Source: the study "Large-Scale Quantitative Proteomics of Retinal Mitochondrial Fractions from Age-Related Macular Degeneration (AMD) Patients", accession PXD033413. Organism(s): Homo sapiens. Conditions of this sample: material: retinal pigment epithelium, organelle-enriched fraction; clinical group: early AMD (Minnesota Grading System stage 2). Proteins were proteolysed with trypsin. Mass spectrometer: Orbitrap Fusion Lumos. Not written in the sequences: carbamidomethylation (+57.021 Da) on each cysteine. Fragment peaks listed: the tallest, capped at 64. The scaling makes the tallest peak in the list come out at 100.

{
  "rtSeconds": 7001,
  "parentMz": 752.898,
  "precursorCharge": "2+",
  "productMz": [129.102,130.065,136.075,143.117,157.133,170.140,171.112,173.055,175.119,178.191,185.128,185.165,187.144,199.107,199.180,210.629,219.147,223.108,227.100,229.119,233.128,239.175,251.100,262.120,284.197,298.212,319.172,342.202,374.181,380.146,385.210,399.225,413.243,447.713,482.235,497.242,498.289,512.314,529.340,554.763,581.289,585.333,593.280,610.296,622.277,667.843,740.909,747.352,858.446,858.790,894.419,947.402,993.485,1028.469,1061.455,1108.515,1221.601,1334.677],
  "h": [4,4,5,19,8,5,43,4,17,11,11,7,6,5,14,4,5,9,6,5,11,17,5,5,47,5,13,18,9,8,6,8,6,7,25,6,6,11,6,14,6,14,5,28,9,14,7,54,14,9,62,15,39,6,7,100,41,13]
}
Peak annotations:
1108.52 → y9
894.42 → y7
747.35 → y6
284.20 → b3
171.11 → b2
1221.60 → y10
993.49 → y8
610.30 → y5
482.24 → y4
143.12 → a2
342.20 → internal LID
175.12 → y1
554.76 → y9++
667.84 → y11++
319.17 → y3
1334.68 → y11
185.13 → internal AL
512.31 → b5
374.18 → y6++
223.11 → internal YS-CO
157.13 → internal AL-CO
447.71 → y7++
497.24 → y8++
298.21 → internal ALI
251.10 → internal YS
136.08 → imm(Y)
229.12 → internal ID
Likeliest peptide: VALIDVFHQYSGR - 99%
Mods: none | Chemical formula: C69H105N19O19 | Cleavages seen: 10 of 12 | Residues whose order the peaks leave open: V1-A2, S11-G12